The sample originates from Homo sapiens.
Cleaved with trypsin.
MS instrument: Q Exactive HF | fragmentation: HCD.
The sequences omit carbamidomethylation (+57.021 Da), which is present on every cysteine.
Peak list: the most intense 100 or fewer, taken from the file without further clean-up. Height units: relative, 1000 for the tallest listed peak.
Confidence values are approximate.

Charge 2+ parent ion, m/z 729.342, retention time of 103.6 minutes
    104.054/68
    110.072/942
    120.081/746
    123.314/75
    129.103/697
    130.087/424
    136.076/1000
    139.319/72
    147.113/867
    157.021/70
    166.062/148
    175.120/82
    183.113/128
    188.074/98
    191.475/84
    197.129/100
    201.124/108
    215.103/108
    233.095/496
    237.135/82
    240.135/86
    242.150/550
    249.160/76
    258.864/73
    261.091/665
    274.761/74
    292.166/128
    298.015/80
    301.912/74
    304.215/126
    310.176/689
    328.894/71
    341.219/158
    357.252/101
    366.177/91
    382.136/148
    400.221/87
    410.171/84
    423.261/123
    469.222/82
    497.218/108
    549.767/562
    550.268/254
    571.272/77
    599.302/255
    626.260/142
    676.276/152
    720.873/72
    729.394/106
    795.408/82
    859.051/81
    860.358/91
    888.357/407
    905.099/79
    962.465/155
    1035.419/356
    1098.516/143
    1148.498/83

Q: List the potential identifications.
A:
1. MEVHEDFFLYK	99%

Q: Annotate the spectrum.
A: 104.05 immonium M; 110.07 immonium H; 120.08 immonium F; 129.10 y1-H2O; 130.09 y1-NH3; 136.08 immonium Y; 147.11 y1; 233.10 a2; 237.14 internal-VH; 261.09 b2; 292.17 y2-H2O; 310.18 y2; 366.18 internal-EVH; 382.14 internal-HED; 410.17 internal-DFF; 423.26 y3; 469.22 a4; 497.22 b4; 549.77 y8 2+; 550.27 y8 2+ iso1; 599.30 y9 2+; 626.26 b5; 860.36 a7; 888.36 b7; 1035.42 b8; 1098.52 y8; 1148.50 b9

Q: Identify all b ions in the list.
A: b2, b4, b5, b7, b8 and b9.

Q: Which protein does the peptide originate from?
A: Tubulointerstitial nephritis antigen-like (TINAGL1, Q9GZM7), residues 367 to 377.